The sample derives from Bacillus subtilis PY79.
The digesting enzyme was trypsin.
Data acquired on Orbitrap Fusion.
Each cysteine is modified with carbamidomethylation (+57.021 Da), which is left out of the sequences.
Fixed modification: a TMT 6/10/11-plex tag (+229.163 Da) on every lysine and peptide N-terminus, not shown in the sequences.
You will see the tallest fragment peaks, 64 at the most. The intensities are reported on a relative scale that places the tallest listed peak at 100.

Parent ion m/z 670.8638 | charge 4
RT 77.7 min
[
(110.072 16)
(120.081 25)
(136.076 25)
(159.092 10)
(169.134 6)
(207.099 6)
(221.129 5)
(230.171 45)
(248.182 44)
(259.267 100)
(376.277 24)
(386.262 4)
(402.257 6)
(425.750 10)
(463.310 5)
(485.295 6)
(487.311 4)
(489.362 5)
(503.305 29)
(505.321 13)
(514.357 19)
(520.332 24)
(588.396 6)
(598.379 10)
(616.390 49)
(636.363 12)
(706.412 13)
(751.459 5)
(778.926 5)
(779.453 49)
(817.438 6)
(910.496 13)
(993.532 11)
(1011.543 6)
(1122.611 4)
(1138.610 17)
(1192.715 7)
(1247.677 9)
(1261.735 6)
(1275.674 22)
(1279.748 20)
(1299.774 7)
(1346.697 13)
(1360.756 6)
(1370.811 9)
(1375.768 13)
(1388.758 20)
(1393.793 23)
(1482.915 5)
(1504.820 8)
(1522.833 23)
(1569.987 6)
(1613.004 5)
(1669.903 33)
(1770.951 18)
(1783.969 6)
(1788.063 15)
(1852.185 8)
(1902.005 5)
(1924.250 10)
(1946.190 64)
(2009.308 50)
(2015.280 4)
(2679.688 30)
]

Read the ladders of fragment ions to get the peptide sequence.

At charge 4+, a precursor m/z of 670.8638 gives a neutral mass of 2679.426 Da.

y series (read from the C-terminus; start 19.018, water plus a proton):
y1 376.277: +357.259 = K(+229.16)
y2 463.310: +87.033 = S
y3 520.332: +57.022 = G
y4 706.412: +186.080 = W
y6 1192.715: +486.303 = a gap that may be E + K(+229.16) (this step gives no order)
y7 1279.748: +87.033 = S
y8 1393.793: +114.045 = N
y9 1522.833: +129.040 = E
y10 1669.903: +147.070 = F
y11 1770.951: +101.048 = T
y12 1902.005: +131.054 = M
Delta (MH+ - last y): 778.43 = a gap of unknown composition

From a start of one proton (1.007), the b ions read from the N-terminal end:
b2 402.257: +401.250 = a gap that may be A + T, after taking off the terminal +229.16 (this step gives no order)
b3 503.305: +101.048 = T
b4 616.390: +113.085 = L/I
b5 779.453: +163.063 = Y
b6 910.496: +131.043 = M
b7 1011.543: +101.047 = T

From these steps alone: {401.250}TLYMTFENS{486.303}WGSK. Read L as L or I.

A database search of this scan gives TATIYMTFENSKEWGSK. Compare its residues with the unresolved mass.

- [TMT6plex]-TA: calculated 401.248, observed 401.250
- K[TMT6plex]E: calculated 486.300, observed 486.303
The whole peptide comes to 2679.419 Da, against 2679.426 measured.

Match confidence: confident
Identified fragments: imm. F at 120.081 | imm. Y at 136.076 | imm. W at 159.092 | whole tag at 230.171 | y1 at 376.277 | b2 at 402.257 | y2 at 463.310 | b3-H2O at 485.295 | internal-KE at 487.311 | b3 at 503.305 | y3 at 520.332 | a4 at 588.396 | b4-H2O at 598.379 | b4 at 616.390 | y4 at 706.412 | a5 at 751.459 | b5 at 779.453 | y5-H2O at 817.438 | b6 at 910.496 | b7-H2O at 993.532 | b7 at 1011.543 | y6 at 1192.715 | y7-H2O at 1261.735 | y7 at 1279.748 | y8-H2O at 1375.768 | y8 at 1393.793 | y9-H2O at 1504.820 | y9 at 1522.833 | y10 at 1669.903 | y11 at 1770.951 | y12 at 1902.005